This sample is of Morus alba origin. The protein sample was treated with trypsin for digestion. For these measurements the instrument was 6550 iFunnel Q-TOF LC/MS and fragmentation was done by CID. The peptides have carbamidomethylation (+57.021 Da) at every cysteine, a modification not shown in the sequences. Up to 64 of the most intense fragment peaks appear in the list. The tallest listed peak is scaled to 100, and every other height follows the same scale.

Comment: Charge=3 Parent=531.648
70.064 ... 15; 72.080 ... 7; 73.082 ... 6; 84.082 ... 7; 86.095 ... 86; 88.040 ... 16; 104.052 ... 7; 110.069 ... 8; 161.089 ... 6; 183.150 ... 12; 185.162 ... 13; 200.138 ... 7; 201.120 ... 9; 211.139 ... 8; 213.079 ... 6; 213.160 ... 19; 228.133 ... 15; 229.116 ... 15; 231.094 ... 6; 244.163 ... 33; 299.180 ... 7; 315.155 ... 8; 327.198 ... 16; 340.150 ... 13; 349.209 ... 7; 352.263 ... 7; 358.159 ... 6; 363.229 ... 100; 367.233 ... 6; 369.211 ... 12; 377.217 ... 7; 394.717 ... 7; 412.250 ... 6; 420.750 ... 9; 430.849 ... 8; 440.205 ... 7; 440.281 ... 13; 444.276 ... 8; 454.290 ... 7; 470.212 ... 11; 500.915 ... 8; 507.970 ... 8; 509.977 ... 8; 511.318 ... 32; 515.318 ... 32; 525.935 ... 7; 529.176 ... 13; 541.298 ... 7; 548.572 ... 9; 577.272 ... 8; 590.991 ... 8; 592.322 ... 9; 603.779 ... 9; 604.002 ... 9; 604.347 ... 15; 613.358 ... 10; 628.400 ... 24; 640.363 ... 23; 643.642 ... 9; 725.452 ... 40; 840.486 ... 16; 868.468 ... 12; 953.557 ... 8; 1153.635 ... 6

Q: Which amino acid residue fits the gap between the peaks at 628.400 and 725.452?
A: Measured gap 97.052 versus residue mass 97.053: a match to proline (P).

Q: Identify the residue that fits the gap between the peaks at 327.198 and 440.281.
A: Spacing 113.083 -> leucine or isoleucine (L/I), residue mass 113.084.

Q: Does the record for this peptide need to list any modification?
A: No modification to report.

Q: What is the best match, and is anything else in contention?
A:
1. LVNLAEIDPLASLPK (confidence 99%)

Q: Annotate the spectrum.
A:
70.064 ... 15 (immonium P); 72.080 ... 7 (immonium V); 73.082 ... 6 (?); 84.082 ... 7 (?); 86.095 ... 86 (immonium L/I); 88.040 ... 16 (immonium D); 104.052 ... 7 (?); 110.069 ... 8 (?); 161.089 ... 6 (?); 183.150 ... 12 (?); 185.162 ... 13 (a2+); 200.138 ... 7 (internal NL-CO); 201.120 ... 9 (internal SL); 211.139 ... 8 (?); 213.079 ... 6 (?); 213.160 ... 19 (b2+); 228.133 ... 15 (internal NL); 229.116 ... 15 (internal ID); 231.094 ... 6 (?); 244.163 ... 33 (y2+); 299.180 ... 7 (?); 315.155 ... 8 (?); 327.198 ... 16 (b3+); 340.150 ... 13 (internal EID-H2O); 349.209 ... 7 (?); 352.263 ... 7 (?); 358.159 ... 6 (internal EID); 363.229 ... 100 (y7++); 367.233 ... 6 (?); 369.211 ... 12 (internal PLAS); 377.217 ... 7 (?); 394.717 ... 7 (?); 412.250 ... 6 (?); 420.750 ... 9 (y8++); 430.849 ... 8 (?); 440.205 ... 7 (?); 440.281 ... 13 (b4+); 444.276 ... 8 (y4+); 454.290 ... 7 (?); 470.212 ... 11 (?); 500.915 ... 8 (?); 507.970 ... 8 (?); 509.977 ... 8 (?); 511.318 ... 32 (b5+); 515.318 ... 32 (y5+); 525.935 ... 7 (?); 529.176 ... 13 (?); 541.298 ... 7 (?); 548.572 ... 9 (?); 577.272 ... 8 (?); 590.991 ... 8 (?); 592.322 ... 9 (?); 603.779 ... 9 (?); 604.002 ... 9 (?); 604.347 ... 15 (?); 613.358 ... 10 (?); 628.400 ... 24 (y6+); 640.363 ... 23 (b6+); 643.642 ... 9 (?); 725.452 ... 40 (y7+); 840.486 ... 16 (y8+); 868.468 ... 12 (b8+); 953.557 ... 8 (y9+); 1153.635 ... 6 (y11+)

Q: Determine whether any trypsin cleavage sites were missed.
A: No site was missed.